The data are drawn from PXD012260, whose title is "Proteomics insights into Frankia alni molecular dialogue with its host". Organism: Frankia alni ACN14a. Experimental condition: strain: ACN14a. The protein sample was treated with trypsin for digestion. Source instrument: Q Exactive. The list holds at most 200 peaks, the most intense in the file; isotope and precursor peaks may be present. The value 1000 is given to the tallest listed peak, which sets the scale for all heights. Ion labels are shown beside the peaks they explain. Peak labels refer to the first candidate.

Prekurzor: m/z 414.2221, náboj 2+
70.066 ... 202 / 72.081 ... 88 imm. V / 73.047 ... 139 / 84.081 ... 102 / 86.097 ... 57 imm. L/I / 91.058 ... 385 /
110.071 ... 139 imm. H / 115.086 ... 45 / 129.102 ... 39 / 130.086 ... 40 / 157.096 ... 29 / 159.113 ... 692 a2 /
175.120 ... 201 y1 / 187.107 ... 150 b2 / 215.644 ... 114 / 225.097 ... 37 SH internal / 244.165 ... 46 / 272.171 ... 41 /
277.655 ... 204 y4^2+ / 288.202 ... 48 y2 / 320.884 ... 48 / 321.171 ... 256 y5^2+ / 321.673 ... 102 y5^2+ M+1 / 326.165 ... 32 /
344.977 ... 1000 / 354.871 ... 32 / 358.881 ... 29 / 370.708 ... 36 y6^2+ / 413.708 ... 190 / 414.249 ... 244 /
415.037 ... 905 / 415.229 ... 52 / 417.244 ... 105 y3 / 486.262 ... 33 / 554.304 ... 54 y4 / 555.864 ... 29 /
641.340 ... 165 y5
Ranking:
- SVSHELR [secure, 99%]
PTMs: none
Error: -0.1 ppm
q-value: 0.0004
Precursor neutral mass: 826.430 Da
Residues the ladder does not order: none